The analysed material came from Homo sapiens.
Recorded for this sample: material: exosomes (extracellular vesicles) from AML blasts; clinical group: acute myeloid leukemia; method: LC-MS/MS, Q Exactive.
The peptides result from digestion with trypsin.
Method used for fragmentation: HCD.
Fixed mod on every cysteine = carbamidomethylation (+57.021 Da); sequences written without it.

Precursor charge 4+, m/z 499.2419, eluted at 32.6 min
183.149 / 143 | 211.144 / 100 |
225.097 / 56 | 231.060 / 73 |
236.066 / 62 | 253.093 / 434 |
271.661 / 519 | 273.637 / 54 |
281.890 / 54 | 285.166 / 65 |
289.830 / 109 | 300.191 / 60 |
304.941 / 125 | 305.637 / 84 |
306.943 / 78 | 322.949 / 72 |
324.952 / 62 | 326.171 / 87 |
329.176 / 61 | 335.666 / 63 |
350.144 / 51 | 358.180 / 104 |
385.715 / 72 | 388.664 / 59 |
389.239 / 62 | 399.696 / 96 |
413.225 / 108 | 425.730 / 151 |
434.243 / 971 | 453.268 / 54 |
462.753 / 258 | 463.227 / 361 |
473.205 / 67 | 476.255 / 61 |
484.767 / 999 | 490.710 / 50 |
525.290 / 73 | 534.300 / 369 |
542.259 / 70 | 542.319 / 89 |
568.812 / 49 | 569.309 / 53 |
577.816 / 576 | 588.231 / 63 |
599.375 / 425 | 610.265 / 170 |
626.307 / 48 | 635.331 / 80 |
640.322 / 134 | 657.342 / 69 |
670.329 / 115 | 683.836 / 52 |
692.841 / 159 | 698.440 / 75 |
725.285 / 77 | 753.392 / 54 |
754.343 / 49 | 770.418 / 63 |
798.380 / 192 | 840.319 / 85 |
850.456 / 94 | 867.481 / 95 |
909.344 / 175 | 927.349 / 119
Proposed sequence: DHPLM(ox)DDSVTPIDNRPR
Estimated confidence: 99%
Modified residues: oxidation on M5 | Chemical formula: C82H132N26O30S | Precursor mass error: +3.1 ppm | Matched intensity: 75% | Protein match: Semaphorin-4D (SEMA4D, Q92854) | Taxon: Homo sapiens | Observed mass: 1992.938 Da | Order not fixed by the main ion series: D1-H2, N14-R17
Ions assigned: 183.149 = internal PL-CO, 211.144 = internal PL, 225.097 = a2, 231.060 = internal DD, 253.093 = b2, 271.661 = y4^2+, 289.830 = y7^3+, 305.637 = b5^2+, 326.171 = internal PID, 329.176 = y5^2+, 350.144 = b3, 358.180 = internal PLM(ox), 385.715 = y6^2+, 425.730 = y7-NH3^2+, 434.243 = y7^2+, 463.227 = b4, 473.205 = internal PLM(ox)D, 476.255 = y8-NH3^2+, 484.767 = y8^2+, 525.290 = y4-NH3, 534.300 = y9^2+, 542.319 = y4, 568.812 = y10-H2O^2+, 569.309 = y10-NH3^2+, 577.816 = y10^2+, 588.231 = internal PLM(ox)DD, 610.265 = b5, 635.331 = y11^2+, 640.322 = y5-NH3, 657.342 = y5, 683.836 = y12-H2O^2+, 692.841 = y12^2+, 725.285 = b6, 753.392 = y6-NH3, 770.418 = y6, 840.319 = b7, 850.456 = y7-NH3, 867.481 = y7, 909.344 = b8-H2O, 927.349 = b8